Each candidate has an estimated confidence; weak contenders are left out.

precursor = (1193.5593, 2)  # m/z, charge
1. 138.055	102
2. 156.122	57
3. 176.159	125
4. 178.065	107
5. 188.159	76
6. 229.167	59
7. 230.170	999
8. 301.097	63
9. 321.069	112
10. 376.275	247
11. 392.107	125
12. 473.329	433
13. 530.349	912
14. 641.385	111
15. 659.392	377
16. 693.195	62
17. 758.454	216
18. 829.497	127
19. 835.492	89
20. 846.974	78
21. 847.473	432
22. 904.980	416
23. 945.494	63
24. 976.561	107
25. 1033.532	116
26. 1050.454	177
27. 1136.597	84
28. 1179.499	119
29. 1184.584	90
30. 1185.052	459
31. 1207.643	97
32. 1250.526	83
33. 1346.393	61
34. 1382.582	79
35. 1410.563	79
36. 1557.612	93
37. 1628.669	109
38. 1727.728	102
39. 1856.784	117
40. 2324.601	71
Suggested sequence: C[+57.0215]C[+57.0215]AADDK[+229.1629]EAC[+57.0215]FAVEGPK[+229.1629] (confidence 99%)
Monoisotopic mass: 2385.1169 Da
Share of listed intensity explained: 85%
Bonds covered: 14 of 16
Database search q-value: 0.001
Organism: Bos taurus
Observed mass: 2385.104 Da
Peak assignments:
376.275	y1
473.329	y2
530.349	y3
659.392	y4
758.454	y5
829.497	y6
976.561	y7
1136.597	y8
1207.643	y9
847.473	y11 2+
904.980	y12 2+
1033.532	y15 2+
321.069	b2
392.107	b3
693.195	b6
1050.454	b7
1179.499	b8
1250.526	b9
1410.563	b10
1557.612	b11
1628.669	b12
1727.728	b13
1856.784	b14
641.385	y4-H2O
1185.052	prec-NH3 2+
230.170	intact tag

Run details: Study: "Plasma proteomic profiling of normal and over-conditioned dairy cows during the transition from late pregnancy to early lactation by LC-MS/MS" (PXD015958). The sample was obtained from Bos taurus. The proteins had been digested by trypsin. The mass spectrometer used for acquisition was Q Exactive Plus.